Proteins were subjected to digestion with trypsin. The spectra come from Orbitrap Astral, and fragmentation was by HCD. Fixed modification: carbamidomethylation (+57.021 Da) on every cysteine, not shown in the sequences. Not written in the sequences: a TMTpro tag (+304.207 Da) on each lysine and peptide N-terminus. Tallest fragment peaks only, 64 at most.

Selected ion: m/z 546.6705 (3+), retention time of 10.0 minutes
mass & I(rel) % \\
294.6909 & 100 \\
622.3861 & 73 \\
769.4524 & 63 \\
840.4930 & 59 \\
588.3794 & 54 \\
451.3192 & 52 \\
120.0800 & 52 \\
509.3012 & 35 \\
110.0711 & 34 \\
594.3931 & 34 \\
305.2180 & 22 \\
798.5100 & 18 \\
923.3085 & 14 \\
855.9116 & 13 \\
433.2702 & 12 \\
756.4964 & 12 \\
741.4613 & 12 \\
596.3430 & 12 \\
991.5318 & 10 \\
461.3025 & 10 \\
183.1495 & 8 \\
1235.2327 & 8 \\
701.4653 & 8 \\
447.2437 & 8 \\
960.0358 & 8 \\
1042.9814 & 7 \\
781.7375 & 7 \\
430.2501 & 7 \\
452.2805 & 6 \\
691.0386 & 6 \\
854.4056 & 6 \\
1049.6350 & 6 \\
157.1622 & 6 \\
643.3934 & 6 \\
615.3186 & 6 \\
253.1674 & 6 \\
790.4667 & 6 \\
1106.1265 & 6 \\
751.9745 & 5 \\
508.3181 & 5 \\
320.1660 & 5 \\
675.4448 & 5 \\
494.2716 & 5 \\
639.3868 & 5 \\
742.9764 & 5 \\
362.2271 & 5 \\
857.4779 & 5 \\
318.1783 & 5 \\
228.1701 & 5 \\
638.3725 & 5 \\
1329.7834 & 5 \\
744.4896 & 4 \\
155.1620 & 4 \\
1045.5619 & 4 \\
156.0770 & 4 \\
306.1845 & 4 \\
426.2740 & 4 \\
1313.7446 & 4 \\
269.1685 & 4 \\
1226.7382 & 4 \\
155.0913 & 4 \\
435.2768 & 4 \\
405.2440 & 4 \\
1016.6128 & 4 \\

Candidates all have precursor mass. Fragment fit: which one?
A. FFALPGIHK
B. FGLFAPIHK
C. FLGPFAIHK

The answer is B.

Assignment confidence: very high, 99%
Assigned peaks: y1 (451.3192); y2 (588.3794); y2^2 (294.6909); y3 (701.4653); y4 (798.5100); y5^2 (435.2768); y6 (1016.6128); b1 (452.2805); b2 (509.3012); b3 (622.3861); b4 (769.4524); b5 (840.4930); a3 (594.3931); a4 (741.4613); int(GLF) (318.1783); Imm-H (110.0711); Imm-F (120.0800)